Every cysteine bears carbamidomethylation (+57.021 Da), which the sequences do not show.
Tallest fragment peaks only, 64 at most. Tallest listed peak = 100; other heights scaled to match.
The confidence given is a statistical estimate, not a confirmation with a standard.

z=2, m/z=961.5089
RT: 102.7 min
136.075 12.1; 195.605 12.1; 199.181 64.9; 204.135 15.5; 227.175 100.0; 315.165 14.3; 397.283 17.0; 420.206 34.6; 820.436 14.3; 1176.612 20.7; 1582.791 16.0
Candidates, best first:
1) LLIGYDANELSTLVSEGK: 0.90
PTMs: none | Formula: C85H140N20O30 | Mass error: -0.6 ppm | Matched intensity: 91% | Cleavages seen: 6 of 17 | Source protein: DNA-binding protein Ets97D (Ets97D, Q04688) | Position in protein: 431-448 | Observed mass: 1921.003 Da | Order not shown by the fragments: I3-G4, Y5-A7, N8-L10, S11-V14, S15-E16, G17-K18
Assigned peaks: y2 +GK (204.135), y4 +SE (420.206), y8 (820.436), y11 +NEL (1176.612), b2 +LL (227.175), b4 +IG (397.283), y3-H2O (315.165), a2 (199.181), imm Y (136.075)

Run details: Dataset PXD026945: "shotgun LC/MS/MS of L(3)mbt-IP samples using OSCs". Sample from Drosophila melanogaster. Recorded for this sample: strain: ovarian somatic cells (OSC); material: nuclear extract; medium: Shields and Sang M3 insect medium with fly extract and FBS; extract: anti-L(3)mbt immunoprecipitate. enzyme=trypsin. Acquisition: HCD on Q Exactive Plus.